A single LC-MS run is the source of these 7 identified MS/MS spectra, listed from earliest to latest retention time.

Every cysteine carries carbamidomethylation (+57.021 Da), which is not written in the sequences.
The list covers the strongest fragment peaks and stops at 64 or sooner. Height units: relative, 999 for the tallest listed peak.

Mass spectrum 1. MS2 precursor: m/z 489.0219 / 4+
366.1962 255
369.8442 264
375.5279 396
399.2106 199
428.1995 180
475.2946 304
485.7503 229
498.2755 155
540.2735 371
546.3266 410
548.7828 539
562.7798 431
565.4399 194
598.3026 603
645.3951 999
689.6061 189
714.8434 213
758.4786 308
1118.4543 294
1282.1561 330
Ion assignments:
475.29,y4
546.33,y5
562.78,b10 2+
598.30,b11 2+
645.40,y6
758.48,y7
Top candidate: KLTAYHESGHAIVALNTK
Match confidence: strong, 90%
Alternative assignments: none
Precursor error: +5.4 ppm | Cleavages seen: 5 of 17 | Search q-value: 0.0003

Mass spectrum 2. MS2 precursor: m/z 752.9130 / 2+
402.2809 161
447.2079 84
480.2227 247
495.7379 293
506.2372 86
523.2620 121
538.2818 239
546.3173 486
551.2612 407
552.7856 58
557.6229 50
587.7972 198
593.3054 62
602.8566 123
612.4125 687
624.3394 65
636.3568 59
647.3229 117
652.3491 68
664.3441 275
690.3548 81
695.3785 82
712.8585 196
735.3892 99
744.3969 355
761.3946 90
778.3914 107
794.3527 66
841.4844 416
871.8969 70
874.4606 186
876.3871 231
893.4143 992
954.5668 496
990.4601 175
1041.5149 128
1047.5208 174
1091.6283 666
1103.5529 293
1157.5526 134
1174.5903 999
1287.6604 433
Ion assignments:
447.21,b8 2+
480.22,int. HLND
495.74,b9 2+
523.26,a5
546.32,y10 2+
551.26,b5
587.80,b11 2+
602.86,y11 2+
612.41,y6
647.32,b6-NH3
664.34,b6
744.40,prec-NH3 2+
778.39,b7
841.48,y8
876.39,b8-NH3
893.41,b8
954.57,y9
990.46,b9
1091.63,y10
1103.55,b10
1157.55,b11-NH3
1174.59,b11
1287.66,b12
Top candidate: NGEIHLNDPLAIAK
Match confidence: very strong, 99%
Alternative assignments: none
Precursor error: +4.6 ppm | Cleavages seen: 10 of 13 | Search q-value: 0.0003

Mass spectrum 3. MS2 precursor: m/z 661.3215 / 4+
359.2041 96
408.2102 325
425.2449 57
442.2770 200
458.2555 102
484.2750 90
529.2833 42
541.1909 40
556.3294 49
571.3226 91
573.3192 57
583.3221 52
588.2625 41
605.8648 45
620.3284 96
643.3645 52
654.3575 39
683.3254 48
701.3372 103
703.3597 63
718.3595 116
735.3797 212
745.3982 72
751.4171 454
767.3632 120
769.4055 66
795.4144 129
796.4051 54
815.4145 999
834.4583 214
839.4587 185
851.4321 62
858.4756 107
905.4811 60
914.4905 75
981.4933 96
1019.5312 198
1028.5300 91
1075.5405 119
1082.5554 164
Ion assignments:
408.21,y7 2+
425.24,b4-H2O
442.28,y4
556.33,b5
571.32,y5
654.36,y6-CH4SO
701.34,y6-NH3
718.36,y6
751.42,y7-CH4SO
796.41,b7-H2O
815.41,y7
914.49,y8
1028.53,y9
Top candidate: LISELEELEGENEENVPM(ox)EPGIR
Match confidence: strong, 90%
Alternative assignments: none
Precursor error: +5.3 ppm | Cleavages seen: 7 of 22 | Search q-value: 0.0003

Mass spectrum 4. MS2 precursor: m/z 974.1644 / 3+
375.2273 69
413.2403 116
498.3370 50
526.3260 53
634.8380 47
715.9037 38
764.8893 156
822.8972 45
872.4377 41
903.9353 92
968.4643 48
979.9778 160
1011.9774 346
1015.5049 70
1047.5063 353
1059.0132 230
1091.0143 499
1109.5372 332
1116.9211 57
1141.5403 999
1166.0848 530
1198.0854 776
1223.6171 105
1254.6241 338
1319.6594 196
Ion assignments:
413.24,b4
526.33,b5
634.84,y11 2+
764.89,y13 2+
903.94,y15 2+
968.46,y16 2+
979.98,y17-CH4SO 2+
1011.98,y17 2+
1015.50,y18-CH4SO 2+
1047.51,y18 2+
1059.01,y19-CH4SO 2+
1091.01,y19 2+
1109.54,y20-CH4SO 2+
1141.54,y20 2+
1166.08,y21-CH4SO 2+
1198.09,y21 2+
1254.62,y22 2+
Top candidate: GLLEILTSASEYDM(ox)IPIRPGEEDTVR
Match confidence: strong, 90%
Alternative assignments: none
Precursor error: +6.1 ppm | Cleavages seen: 10 of 25 | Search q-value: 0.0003

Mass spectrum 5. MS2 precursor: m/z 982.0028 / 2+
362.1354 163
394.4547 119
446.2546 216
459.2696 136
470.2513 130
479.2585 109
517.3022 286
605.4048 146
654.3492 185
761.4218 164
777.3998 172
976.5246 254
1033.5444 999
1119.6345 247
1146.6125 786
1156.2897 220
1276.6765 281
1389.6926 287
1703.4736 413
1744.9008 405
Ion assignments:
446.25,y4
459.27,b4
517.30,y5
976.52,y9
1033.54,y10
1146.61,y11
1389.69,y13
Top candidate: LVVM(ox)DNELGSLMQALEGK
Match confidence: strong, 90%
Alternative assignments: none
Precursor error: +5.5 ppm | Cleavages seen: 7 of 17 | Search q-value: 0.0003

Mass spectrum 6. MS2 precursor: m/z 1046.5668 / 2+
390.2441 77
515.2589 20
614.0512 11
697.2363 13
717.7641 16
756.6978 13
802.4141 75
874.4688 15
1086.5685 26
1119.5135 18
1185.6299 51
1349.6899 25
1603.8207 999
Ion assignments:
390.24,b3
515.26,y5
802.41,y15 2+
1086.57,y10
1185.63,y11
1603.82,y15
Top candidate: LYLVPGTYVDVMLLGGPER
Match confidence: strong, 90%
Alternative assignments: none
Precursor error: +5.5 ppm | Cleavages seen: 5 of 18 | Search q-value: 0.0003

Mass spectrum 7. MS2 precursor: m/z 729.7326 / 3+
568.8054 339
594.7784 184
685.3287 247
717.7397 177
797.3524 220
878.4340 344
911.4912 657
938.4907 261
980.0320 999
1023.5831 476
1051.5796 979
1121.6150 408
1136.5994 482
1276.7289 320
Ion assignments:
568.81,y9 2+
685.33,y5
911.49,y7
938.49,b8
980.03,y16 2+
1023.58,a9
1051.58,b9
1136.60,y9
Top candidate: DLDEIRPVLPQLLDEFFK
Match confidence: strong, 90%
Alternative assignments: none
Precursor error: +6.2 ppm | Cleavages seen: 5 of 17 | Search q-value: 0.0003

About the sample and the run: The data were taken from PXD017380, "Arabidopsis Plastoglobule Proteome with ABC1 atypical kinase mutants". The material is from Arabidopsis thaliana. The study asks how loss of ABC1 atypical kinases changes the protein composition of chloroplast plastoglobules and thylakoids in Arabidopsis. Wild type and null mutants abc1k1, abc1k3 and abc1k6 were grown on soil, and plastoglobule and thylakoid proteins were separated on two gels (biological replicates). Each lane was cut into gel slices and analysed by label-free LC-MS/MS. Digestion was done with trypsin. Instrument used: Q Exactive.